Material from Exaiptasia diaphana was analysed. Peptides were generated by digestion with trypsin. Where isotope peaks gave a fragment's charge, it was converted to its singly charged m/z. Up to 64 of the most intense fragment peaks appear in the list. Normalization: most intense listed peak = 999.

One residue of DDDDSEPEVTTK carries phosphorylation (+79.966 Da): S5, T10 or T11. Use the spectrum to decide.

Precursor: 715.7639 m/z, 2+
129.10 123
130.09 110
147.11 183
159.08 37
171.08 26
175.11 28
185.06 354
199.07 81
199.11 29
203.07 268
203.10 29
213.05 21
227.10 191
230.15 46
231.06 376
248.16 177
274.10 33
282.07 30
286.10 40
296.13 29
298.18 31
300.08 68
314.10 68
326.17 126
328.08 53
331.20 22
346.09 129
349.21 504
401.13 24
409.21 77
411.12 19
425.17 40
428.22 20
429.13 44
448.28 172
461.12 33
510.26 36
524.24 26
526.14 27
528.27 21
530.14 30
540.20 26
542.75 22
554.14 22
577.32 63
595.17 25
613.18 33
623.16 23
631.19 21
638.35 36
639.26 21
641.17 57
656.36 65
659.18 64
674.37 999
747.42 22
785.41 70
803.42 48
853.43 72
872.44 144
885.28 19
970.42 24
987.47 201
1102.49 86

There is a fit between y3 at 349.21, y4 at 448.28 and y6 at 674.37 and S5, and none between y3 at 349.21, y4 at 448.28 and y6 at 674.37 and T10. Putting the modification on S5 matches y2 at 248.16, y3 at 349.21 and y6 at 674.37; putting it on T11 does not. With the modification at S5, the peptide reads DDDDS(+79.97)EPEVTTK.

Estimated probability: 99%
Annotation: y6 = 674.37 | y3 = 349.21 | b2 = 231.06 | a2 = 203.07 | y9-H3PO4 = 987.47 | int(EP) = 227.10 | y1 = 147.11 | y2 = 248.16 | y4 = 448.28 | y8-H3PO4 = 872.44 | b3 = 346.09 | int(PEV) = 326.17 | y1-H2O = 129.10 | y1-NH3 = 130.09 | y10-H3PO4 = 1102.49 | y7-H2O = 785.41 | y6-H2O = 656.36 | b6-H3PO4 = 659.18 | y5 = 577.32 | b3-H2O = 328.08 | y7 = 803.42 | y2-H2O = 230.15 | b4 = 461.12 | b5-H3PO4 = 530.14 | int(EP-CO) = 199.11 | int(TT) = 203.10 | int(TT-CO) = 175.11 | y8 = 970.42 | y3-H2O = 331.20 | int(PEVTT) = 528.27 | b2-H2O = 213.05 | b8-H3PO4 = 885.28